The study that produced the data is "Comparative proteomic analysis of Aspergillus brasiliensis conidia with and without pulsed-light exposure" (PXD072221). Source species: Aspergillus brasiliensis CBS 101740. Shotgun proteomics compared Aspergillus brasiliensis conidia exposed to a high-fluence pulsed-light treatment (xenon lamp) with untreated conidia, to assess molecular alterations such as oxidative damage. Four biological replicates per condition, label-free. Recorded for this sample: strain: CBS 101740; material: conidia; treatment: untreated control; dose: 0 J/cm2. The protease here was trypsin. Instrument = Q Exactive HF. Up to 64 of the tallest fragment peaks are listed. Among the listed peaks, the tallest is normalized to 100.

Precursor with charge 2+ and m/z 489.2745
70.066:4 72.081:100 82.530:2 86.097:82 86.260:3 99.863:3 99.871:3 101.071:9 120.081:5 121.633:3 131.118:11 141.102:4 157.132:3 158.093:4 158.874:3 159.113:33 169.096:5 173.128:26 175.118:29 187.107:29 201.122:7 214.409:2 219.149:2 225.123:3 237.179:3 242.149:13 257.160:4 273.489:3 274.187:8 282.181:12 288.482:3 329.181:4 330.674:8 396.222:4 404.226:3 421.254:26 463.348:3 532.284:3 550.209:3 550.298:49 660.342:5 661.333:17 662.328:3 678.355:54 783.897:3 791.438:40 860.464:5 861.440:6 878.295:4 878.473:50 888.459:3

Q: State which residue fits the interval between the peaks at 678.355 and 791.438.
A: Taking the difference yields 113.083, in agreement with leucine or isoleucine (L/I), residue mass 113.084.

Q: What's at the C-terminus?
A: Residue: arginine (R).

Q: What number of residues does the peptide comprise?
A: 8 residues.

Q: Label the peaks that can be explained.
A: 175.12 [y(1)+ +R], 274.19 [y(2)+ +V], 421.25 [y(3)+ +F], 550.30 [y(4)+ +E], 678.36 [y(5)+ +Q], 791.44 [y(6)+ +L], 396.22 [y(6)++], 878.47 [y(7)+ +S], 187.11 [b(2)+ +VS], 158.09 [y(1)-NH3+], 257.16 [y(2)-NH3+], 404.23 [y(3)-NH3+], 532.28 [y(4)-H2O+], 660.34 [y(5)-H2O+], 661.33 [y(5)-NH3+], 330.67 [y(5)-H2O++], 860.46 [y(7)-H2O+], 861.44 [y(7)-NH3+], 169.10 [b(2)-H2O+], 282.18 [b(3)-H2O+], 159.11 [a(2)+], 173.13 [internal SL-CO], 201.12 [internal SL], 242.15 [internal LQ], 329.18 [internal SLQ], 72.08 [immonium V], 86.10 [immonium L/I], 101.07 [immonium Q], 120.08 [immonium F]

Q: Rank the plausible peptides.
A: VSLQEFVR
Match confidence: near certain

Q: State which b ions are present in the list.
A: b2.

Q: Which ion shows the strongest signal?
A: Peak at m/z 72.081, assigned immonium V: the immonium ion of valine.

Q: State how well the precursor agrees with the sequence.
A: Calculated m/z 489.2744 implies an error of +0.3 ppm.

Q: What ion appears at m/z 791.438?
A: m/z 791.438 is labelled y(6)+, which refers to the last 6 residues (LQEFVR), charge 1+.